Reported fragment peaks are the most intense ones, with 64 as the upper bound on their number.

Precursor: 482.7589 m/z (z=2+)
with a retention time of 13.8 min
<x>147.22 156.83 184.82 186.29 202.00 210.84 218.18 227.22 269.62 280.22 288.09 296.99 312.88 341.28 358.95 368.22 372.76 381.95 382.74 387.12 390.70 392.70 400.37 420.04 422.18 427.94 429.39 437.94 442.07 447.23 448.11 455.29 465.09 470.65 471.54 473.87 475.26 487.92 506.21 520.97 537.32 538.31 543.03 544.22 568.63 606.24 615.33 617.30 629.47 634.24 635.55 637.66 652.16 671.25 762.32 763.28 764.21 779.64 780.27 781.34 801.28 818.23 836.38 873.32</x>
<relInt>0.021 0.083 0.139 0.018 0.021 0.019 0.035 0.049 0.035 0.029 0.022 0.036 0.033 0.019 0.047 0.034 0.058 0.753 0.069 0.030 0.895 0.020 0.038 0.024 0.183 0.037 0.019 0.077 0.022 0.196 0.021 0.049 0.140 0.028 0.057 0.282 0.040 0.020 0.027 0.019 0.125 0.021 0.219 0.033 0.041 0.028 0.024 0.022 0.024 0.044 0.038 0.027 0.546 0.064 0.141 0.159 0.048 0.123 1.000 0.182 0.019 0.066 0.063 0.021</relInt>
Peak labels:
m/z 184.82: b2
m/z 390.70: y6²⁺
m/z 422.18: y3
m/z 447.23: y7²⁺
m/z 473.87: prec-H2O²⁺
m/z 537.32: y4
m/z 538.31: y4 isotope
m/z 543.03: b5
m/z 544.22: b5 isotope
m/z 634.24: y5-H2O
m/z 652.16: y5
m/z 671.25: b6
m/z 762.32: y6-H2O
m/z 763.28: y6-NH3
m/z 764.21: y6-NH3 isotope
m/z 780.27: y6
m/z 781.34: y6 isotope
m/z 801.28: b7-NH3
m/z 818.23: b7
Peptide call: ALQDDKFK
Conf.: 0.99
Theoretical neutral mass: 963.5025 Da | Precursor mass error: +0.7 ppm | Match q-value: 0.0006 | Source protein: Glutamate synthase (NADH) large subunit (C8U37_10539, A0A2T5IMV9) | Residues: 581-588 | Taxon: Trichococcus patagoniensis | Measured neutral mass: 963.503 Da | Order not shown by the fragments: none

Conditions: Sample from Trichococcus patagoniensis. The sample: strain: DSM 18806T; material: cells; treatment: growth at 30 °C; extract: French press lysate, in-gel tryptic digest; fraction: gel slice d. The protease here was trypsin. Mass spectrometer LTQ Orbitrap, fragmentation CID. MS2 resolution: low (0.5 m/z tolerance).